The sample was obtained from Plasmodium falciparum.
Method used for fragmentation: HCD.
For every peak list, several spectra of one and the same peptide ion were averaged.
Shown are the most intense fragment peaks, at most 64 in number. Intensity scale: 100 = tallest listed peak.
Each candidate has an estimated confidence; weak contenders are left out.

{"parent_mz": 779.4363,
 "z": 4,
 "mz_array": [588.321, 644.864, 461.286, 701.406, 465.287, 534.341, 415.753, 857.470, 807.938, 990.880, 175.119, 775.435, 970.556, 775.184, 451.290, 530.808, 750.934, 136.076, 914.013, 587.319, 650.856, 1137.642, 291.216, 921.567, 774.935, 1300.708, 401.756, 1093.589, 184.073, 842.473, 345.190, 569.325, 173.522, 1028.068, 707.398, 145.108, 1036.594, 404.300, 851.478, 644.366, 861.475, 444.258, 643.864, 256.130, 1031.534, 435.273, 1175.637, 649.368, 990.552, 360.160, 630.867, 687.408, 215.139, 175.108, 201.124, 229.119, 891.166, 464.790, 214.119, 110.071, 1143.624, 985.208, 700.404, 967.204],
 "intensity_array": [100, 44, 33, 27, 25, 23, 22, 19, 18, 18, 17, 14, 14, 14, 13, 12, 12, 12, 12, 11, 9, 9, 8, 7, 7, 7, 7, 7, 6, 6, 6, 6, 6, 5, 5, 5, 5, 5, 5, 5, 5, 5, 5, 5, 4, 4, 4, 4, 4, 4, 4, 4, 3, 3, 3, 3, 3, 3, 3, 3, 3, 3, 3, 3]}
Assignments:
- y1 +R, 175.119
- y3 +FL, 435.273
- y4 +V, 534.341
- y5 +D, 649.368
- y6 +K[+144.1021], 921.567
- y6++, 461.286
- y7 +D, 1036.594
- y8 +T, 1137.642
- y8++, 569.325
- y9 +Y, 1300.708
- y9++, 650.856
- y10++ +L, 707.398
- y13++ +VNS, 857.470
- y14++ +I, 914.013
- y15++ +I, 970.556
- y16++ +D, 1028.068
- y17++ +M, 1093.589
- y20+++ +NK[+144.1021]V, 891.166
- y22+++ +EV, 967.204
- b2 +[+144.1021]-AE, 345.190
- b3 +V, 444.258
- b5++ +NK[+144.1021], 415.753
- b6++ +V, 465.287
- b7++ +M, 530.808
- b8 +D, 1175.637
- b8++, 588.321
- b9++ +I, 644.864
- b10++ +I, 701.406
- b11++ +V, 750.934
- b13++ +NS, 851.478
- b13-H2O++, 842.473
- p-H2O++++, 774.935
- p-NH3++++, 775.184
- internal-SL, 201.124
- internal-VN, 214.119
- internal-EV, 229.119
- internal-MDI, 360.160
- immonium Y, 136.076
- cleaved tag, 145.108
- p-NH3++++ isotope, 775.435
Top hit: [+144.1021]-AEVNK[+144.1021]VMDIIVNSLYTDK[+144.1021]DVFLR (confidence 0.99)
PTMs: an iTRAQ 4-plex tag on the N-terminus, an iTRAQ 4-plex tag on K5 and an iTRAQ 4-plex tag on K18
Formula: C132[13C]9H232N33[15N]3O40S
Intensity explained: 78%
Backbone bonds with an ion: 19 of 22
Order not shown by the fragments: N4-K5, N12-S13, F21-L22